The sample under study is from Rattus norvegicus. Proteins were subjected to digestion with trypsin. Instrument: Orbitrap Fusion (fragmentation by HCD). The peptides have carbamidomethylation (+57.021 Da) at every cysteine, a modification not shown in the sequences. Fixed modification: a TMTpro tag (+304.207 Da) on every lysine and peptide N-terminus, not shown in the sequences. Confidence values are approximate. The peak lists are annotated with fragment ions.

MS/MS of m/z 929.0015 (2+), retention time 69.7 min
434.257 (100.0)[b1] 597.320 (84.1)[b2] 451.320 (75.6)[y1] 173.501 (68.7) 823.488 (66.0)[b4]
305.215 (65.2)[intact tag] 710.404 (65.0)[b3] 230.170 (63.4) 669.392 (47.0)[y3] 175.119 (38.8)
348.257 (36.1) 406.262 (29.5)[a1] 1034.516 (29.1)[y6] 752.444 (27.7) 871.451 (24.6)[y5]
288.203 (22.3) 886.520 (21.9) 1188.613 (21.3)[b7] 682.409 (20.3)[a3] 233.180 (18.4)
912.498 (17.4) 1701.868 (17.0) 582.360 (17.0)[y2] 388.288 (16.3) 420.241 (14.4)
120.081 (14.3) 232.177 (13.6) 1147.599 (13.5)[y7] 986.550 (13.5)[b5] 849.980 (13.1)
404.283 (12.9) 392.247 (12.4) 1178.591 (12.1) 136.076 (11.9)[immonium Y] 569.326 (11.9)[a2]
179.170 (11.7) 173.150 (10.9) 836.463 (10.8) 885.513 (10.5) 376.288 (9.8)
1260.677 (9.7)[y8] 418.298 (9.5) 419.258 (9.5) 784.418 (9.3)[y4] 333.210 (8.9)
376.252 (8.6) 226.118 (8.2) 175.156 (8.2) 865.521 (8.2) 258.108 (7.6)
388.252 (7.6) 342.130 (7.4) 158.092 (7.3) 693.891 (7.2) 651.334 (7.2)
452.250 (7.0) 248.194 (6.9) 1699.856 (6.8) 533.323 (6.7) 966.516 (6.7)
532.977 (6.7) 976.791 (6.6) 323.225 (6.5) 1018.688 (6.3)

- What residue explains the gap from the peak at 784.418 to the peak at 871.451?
  gap=87.033; residue=serine (S); residue mass=87.032

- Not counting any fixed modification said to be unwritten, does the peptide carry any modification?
  No, none.

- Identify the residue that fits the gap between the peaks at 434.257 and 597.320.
  Between the peaks lies a gap of 163.063, matching tyrosine (Y), for which the residue mass is 163.063.

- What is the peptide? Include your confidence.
  EYILYSDSMK
Certainty: 0.99

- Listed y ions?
  y1, y2, y3, y4, y5, y6, y7 and y8.